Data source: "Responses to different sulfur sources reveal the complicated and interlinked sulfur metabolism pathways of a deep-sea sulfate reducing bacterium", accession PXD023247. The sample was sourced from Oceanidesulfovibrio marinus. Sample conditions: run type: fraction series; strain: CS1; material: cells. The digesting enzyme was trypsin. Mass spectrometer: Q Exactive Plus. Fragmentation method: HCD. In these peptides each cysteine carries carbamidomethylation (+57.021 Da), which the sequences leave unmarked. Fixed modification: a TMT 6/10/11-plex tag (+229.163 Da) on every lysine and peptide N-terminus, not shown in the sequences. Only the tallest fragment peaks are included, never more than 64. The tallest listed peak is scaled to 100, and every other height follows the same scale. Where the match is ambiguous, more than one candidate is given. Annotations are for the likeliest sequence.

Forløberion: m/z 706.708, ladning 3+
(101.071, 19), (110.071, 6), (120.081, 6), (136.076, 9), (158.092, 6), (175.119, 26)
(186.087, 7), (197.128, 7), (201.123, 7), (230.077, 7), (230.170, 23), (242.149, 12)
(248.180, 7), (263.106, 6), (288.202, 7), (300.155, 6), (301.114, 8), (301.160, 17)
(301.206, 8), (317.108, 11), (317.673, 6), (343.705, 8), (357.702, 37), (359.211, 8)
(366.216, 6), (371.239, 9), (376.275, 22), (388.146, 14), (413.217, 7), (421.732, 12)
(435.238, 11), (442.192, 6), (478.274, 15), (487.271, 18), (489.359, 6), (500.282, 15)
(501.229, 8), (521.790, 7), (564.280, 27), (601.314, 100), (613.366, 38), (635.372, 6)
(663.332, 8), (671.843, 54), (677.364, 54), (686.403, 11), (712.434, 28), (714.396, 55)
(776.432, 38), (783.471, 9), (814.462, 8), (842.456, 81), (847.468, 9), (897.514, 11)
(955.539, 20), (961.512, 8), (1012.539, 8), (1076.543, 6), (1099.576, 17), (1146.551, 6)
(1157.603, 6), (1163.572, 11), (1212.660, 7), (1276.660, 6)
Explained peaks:
* 175.12 = y1 +R
* 288.20 = y2 +I
* 435.24 = y3 +M[Oxidation]
* 564.28 = y4 +E
* 677.36 = y5 +L
* 776.43 = y6 +V
* 847.47 = y7 +A
* 961.51 = y8 +N
* 1076.54 = y9 +D
* 1163.57 = y10 +S
* 1276.66 = y11 +L
* 359.21 = b1 +E
* 487.27 = b2 +Q
* 601.31 = b3 +N
* 714.40 = b4 +L
* 842.46 = b5 +Q
* 955.54 = b6 +L
* 1157.60 = b8 +SD
* 158.09 = y1-NH3
* 371.24 = y3-CH4SO
* 500.28 = y4-CH4SO
* 613.37 = y5-CH4SO
* 712.43 = y6-CH4SO
* 783.47 = y7-CH4SO
* 897.51 = y8-CH4SO
* 1012.54 = y9-CH4SO
* 1099.58 = y10-CH4SO
* 1146.55 = y10-NH3
* 1212.66 = y11-CH4SO
* 686.40 = a4
* 814.46 = a5
* 186.09 = internal NA
* 201.12 = internal LS
* 230.08 = internal DN
* 242.15 = internal LQ
* 301.11 = internal DNA
* 317.11 = internal SDN
* 388.15 = internal SDNA
* 101.07 = imm. Q
* 230.17 = intact tag
Assignment: EQNLQLSDNAVLEM[Oxidation]IR 99%
Molecular formula: C86[13C]4H153N24[15N]O31S
Calculated mass: 2117.0990 Da
Share of listed intensity explained: 73%
Backbone bonds with an ion: 15 of 15
Protein match: Lon protease (lon, A0ABX6NC79)
Protein's organism: Oceanidesulfovibrio marinus
Neutral mass: 2117.102 Da